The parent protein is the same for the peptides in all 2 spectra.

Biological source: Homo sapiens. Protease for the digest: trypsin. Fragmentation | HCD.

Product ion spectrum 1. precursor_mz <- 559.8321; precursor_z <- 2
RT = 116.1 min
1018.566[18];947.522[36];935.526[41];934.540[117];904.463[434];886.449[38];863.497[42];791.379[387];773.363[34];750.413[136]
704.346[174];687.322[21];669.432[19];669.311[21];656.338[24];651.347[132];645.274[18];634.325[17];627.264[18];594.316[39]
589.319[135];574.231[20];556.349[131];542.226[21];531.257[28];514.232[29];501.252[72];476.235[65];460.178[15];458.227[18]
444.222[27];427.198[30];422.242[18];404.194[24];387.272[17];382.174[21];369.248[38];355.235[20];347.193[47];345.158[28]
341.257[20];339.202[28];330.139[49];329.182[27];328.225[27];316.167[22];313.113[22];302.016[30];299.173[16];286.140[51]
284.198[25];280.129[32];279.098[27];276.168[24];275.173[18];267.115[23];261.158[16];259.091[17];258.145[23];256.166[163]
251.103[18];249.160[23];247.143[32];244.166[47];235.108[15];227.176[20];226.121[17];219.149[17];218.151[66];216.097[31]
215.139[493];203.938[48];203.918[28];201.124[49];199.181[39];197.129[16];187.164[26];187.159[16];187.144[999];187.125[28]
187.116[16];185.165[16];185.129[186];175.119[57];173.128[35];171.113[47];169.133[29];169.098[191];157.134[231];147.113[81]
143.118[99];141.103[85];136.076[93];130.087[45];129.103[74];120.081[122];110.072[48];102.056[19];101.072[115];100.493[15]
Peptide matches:
1. AIALVGATFQK [0.99]
Labelled peaks:
| m/z | ion |
|---|---|
| 101.072 | imm(Q) |
| 120.081 | imm(F) |
| 129.103 | y1-H2O+ |
| 130.087 | y1-NH3+ |
| 147.113 | y1+ |
| 157.134 | a2+ |
| 185.129 | b2+ |
| 256.166 | b3+ |
| 258.145 | y2-NH3+ |
| 275.173 | y2+ |
| 284.198 | internal ALV |
| 329.182 | internal VGAT |
| 341.257 | a4+ |
| 369.248 | b4+ |
| 422.242 | y3+ |
| 594.316 | y5+ |
| 634.325 | y6-NH3+ |
| 651.347 | y6+ |
| 750.413 | y7+ |
| 863.497 | y8+ |
| 934.540 | y9+ |
Further peaks fit a co-eluting peptide: VADYIPQLAK, charge 2, m/z 559.32; its peaks: b2+ 171.113, y2+ 218.151, b3+ 286.140, y5+ 556.349, y6+ 669.432, y8+ 947.522

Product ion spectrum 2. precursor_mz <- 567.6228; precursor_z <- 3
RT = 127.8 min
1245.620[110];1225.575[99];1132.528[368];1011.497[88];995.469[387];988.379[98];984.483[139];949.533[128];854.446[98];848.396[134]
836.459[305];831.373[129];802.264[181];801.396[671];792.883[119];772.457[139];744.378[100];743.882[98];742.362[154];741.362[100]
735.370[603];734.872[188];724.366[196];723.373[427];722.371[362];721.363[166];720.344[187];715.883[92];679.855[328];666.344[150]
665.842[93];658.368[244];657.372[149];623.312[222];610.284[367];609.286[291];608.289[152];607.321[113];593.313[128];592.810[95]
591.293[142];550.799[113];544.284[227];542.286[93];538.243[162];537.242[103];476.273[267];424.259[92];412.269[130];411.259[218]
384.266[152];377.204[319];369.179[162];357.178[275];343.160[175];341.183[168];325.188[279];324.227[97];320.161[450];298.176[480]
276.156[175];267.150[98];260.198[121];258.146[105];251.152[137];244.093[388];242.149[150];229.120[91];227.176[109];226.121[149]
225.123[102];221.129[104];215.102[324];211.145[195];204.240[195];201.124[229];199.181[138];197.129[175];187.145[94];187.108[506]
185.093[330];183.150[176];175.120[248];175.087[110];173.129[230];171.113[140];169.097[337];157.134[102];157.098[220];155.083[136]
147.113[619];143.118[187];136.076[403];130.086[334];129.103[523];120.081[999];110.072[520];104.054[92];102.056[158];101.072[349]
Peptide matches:
1. VDQLLHFQEDVTEK [0.99]
Labelled peaks:
| m/z | ion |
|---|---|
| 101.072 | imm(Q) |
| 102.056 | imm(E) |
| 110.072 | imm(H) |
| 120.081 | imm(F) |
| 129.103 | y1-H2O+ |
| 130.086 | y1-NH3+ |
| 147.113 | y1+ |
| 187.108 | a2+ |
| 215.102 | b2+ |
| 258.146 | y2-H2O+ |
| 276.156 | y2+ |
| 343.160 | b3+ |
| 357.178 | internal DQL |
| 377.204 | y3+ |
| 476.273 | y4+ |
| 591.293 | y5+ |
| 623.312 | y10++ |
| 679.855 | y11++ |
| 720.344 | y6+ |
| 734.872 | y12-H2O++ |
| 735.370 | y12-NH3++ |
| 743.882 | y12++ |
| 744.378 | y12++ isotope |
| 792.883 | y13-NH3++ |
| 801.396 | y13++ |
| 831.373 | y7-NH3+ |
| 848.396 | y7+ |
| 995.469 | y8+ |
| 1132.528 | y9+ |
| 1225.575 | b10+ |
| 1245.620 | y10+ |

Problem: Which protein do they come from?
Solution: Myosin light chain kinase 3 (MYLK3, Q32MK0).

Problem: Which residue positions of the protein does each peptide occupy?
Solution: VDQLLHFQEDVTEK (36-49), AIALVGATFQK (124-134).

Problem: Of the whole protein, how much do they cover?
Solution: 25 of 819 residues; coverage 3%.